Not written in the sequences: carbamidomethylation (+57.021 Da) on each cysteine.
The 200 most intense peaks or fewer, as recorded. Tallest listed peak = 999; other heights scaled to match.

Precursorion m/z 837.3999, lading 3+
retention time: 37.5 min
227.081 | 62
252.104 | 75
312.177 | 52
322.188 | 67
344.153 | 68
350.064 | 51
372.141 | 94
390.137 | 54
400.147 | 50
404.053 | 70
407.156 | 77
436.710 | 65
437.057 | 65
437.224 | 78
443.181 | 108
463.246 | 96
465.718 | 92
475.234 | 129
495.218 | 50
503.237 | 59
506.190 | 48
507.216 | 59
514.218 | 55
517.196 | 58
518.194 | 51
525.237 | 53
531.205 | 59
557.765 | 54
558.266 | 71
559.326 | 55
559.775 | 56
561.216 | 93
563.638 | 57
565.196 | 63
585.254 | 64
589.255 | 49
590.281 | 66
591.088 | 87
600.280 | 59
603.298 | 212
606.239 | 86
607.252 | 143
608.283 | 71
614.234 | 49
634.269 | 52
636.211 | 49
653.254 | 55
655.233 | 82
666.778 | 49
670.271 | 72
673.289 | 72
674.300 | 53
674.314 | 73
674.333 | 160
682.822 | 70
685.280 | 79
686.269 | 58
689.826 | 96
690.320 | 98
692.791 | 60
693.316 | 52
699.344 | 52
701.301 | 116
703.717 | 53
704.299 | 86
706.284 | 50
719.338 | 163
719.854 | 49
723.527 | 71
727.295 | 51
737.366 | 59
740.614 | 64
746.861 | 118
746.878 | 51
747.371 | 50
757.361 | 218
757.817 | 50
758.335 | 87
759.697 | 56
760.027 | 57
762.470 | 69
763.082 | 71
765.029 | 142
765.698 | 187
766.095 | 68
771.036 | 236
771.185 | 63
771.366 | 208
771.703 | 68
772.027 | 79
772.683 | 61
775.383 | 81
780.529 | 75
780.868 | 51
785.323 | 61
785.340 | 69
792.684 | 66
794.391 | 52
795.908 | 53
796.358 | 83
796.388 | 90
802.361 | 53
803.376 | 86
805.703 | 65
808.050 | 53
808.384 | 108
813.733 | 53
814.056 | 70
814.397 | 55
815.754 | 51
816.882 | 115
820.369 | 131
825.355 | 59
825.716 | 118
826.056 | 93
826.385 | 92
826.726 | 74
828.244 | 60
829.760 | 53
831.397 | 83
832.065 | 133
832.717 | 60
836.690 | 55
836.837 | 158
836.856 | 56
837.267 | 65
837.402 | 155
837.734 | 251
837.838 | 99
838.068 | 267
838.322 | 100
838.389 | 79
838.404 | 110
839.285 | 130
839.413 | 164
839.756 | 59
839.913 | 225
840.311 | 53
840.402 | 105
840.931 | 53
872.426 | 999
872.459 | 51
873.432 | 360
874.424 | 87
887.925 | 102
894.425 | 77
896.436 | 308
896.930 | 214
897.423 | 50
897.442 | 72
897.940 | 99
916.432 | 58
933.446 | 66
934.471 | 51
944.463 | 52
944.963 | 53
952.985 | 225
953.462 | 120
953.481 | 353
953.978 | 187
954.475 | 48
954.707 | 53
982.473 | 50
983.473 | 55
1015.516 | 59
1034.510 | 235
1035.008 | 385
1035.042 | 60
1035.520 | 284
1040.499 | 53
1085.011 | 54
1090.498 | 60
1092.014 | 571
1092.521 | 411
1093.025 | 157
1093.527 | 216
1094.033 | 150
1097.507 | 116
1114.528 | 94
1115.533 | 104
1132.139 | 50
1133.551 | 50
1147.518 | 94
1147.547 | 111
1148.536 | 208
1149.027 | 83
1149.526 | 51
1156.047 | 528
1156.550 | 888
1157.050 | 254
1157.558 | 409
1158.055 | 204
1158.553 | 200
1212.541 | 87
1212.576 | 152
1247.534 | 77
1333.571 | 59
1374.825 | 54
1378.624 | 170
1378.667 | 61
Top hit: AQQDYLNSVIYTNQPTAQYHR (prob. 99%)
Mods: none; Precursor mass error: -8.3 ppm; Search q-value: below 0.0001; Precursor neutral mass: 2509.178 Da; Order not shown by the fragments: A1-Q2, V9-I10, N13-Q14, H20-R21
Interpreted peaks: y2 312.177 | internal TNQ 344.153 | internal QDY 407.156 | b4 443.181 | y3 475.234 | internal YTNQ 507.216 | y9^2 557.765 | y9^2 isotope 558.266 | y4 603.298 | b5 606.239 | y10^2 608.283 | y5 674.333 | y11^2 689.826 | b6 719.338 | y12-H2O^2 737.366 | y6-H2O 757.361 | y19^3 771.036 | y19^3 isotope 771.366 | y19^3 2nd isotope 771.703 | y6 775.383 | y13^2 795.908 | p-H2O^3 831.397 | p^3 837.402 | p^3 isotope 837.734 | p^3 2nd isotope 838.068 | p^3 3rd isotope 838.404 | y14^2 839.413 | y14^2 isotope 839.913 | y7 872.426 | y7 isotope 873.432 | y15-NH3^2 887.925 | y15^2 896.436 | y15^2 isotope 896.930 | y15^2 2nd isotope 897.423 | y16-NH3^2 944.463 | y16-NH3^2 isotope 944.963 | y16^2 952.985 | y16^2 isotope 953.481 | y16^2 2nd isotope 953.978 | y16^2 3rd isotope 954.475 | y8-H2O 982.473 | y8-NH3 983.473 | y17^2 1034.510 | y17^2 isotope 1035.008 | y18^2 1092.014 | y18^2 isotope 1092.521 | y18^2 2nd isotope 1093.025 | y18^2 3rd isotope 1093.527 | y9-NH3 1097.507 | y9 1114.528 | b10-NH3 1115.533 | y19-NH3^2 1147.547 | y19^2 1156.047 | y19^2 isotope 1156.550 | y19^2 2nd isotope 1157.050 | y19^2 3rd isotope 1157.558 | y11 1378.667

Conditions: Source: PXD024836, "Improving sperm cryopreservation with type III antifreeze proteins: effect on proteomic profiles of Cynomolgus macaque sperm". Peptides were produced with trypsin as the protease. The measurements were made on timsTOF Pro.